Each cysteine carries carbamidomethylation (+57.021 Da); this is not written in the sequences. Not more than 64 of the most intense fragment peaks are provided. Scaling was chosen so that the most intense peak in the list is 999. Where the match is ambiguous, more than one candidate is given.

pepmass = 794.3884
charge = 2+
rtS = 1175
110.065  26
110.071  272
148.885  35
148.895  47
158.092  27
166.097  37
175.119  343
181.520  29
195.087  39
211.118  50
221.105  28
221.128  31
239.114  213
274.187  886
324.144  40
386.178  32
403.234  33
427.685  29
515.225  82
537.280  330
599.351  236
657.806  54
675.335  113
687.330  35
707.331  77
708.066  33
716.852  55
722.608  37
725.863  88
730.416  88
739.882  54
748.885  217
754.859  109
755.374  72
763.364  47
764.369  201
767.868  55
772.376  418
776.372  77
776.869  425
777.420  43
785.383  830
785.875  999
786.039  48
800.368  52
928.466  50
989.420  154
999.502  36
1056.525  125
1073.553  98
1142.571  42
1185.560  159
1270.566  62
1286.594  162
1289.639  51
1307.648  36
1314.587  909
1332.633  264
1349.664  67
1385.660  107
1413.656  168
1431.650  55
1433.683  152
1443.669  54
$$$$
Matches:
1) HTFEGCTRPVEVR [confident]
PTMs: only the fixed ones
Intensity explained: 71%
Cleavages seen: 8 of 12
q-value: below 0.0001
Taxon: Toxoplasma gondii
Residues whose order the peaks leave open: G5-R8, P9-V10
Identified fragments:
175.119,y1+
274.187,y2+
403.234,y3+
599.351,y5+
1073.553,y9+
537.280,y9++
1349.664,y11+
675.335,y11++
725.863,y12++
239.114,b2+
386.178,b3+
515.225,b4+
989.420,b8+
1314.587,b11+
1413.656,b12+
707.331,b12++
158.092,y1-NH3+
999.502,y8-NH3+
1056.525,y9-NH3+
1332.633,y11-NH3+
1433.683,y12-NH3+
716.852,y12-H2O++
221.105,b2-H2O+
211.118,a2+
1286.594,a11+
1385.660,a12+
785.383,precursor-H2O++
785.875,precursor-NH3++
110.071,imm. H

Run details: Biological source: Toxoplasma gondii ME49. The sample: strain: ME49; extract: in-gel tryptic digest. The proteins underwent trypsin digestion. MS instrument: Orbitrap Eclipse.